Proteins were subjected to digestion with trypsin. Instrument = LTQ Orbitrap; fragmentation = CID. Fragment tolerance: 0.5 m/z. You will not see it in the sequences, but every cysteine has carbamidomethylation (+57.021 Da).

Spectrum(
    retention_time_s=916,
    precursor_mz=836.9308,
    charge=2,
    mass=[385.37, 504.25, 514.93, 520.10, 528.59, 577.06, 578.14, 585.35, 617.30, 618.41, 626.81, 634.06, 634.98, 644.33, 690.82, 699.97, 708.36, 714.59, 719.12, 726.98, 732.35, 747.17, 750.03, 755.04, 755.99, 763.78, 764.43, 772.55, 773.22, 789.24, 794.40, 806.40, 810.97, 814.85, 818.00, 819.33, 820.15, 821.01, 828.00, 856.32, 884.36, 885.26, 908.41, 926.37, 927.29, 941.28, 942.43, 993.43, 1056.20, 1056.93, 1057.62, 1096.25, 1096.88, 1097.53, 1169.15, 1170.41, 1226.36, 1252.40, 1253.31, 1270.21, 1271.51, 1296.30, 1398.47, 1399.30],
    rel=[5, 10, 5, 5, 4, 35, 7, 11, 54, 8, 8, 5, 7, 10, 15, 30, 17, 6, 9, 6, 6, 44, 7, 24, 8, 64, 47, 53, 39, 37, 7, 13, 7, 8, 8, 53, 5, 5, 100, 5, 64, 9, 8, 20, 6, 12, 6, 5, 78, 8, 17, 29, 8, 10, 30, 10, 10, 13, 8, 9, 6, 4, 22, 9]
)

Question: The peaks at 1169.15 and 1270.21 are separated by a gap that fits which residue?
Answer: A residue mass of 101.05, that of threonine (T), matches the observed gap of 101.06.

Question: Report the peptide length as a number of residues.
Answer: The peptide has 15 residues.

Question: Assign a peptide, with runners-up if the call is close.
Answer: GYRAEGIHGDLTQQK
Match probability: 99%
Other possibilities: none

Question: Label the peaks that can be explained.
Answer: {"y4": 504.25, "b10 2+": 528.59, "b5": 577.06, "b5 isotope": 578.14, "b11 2+": 585.35, "y5": 617.30, "y5 isotope": 618.41, "b6": 634.06, "y13 2+": 726.98, "y6": 732.35, "b7": 747.17, "b14 2+": 763.78, "y7": 789.24, "precursor-H2O 2+": 828.00, "a8": 856.32, "b8": 884.36, "b8 isotope": 885.26, "y8": 926.37, "y8 isotope": 927.29, "b9": 941.28, "b9 isotope": 942.43, "b10": 1056.20, "y10": 1096.25, "b11": 1169.15, "b12-H2O": 1252.40, "b12": 1270.21, "y12": 1296.30, "b13": 1398.47, "b13 isotope": 1399.30}

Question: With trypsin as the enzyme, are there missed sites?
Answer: Yes; the enzyme missed 1, after R3.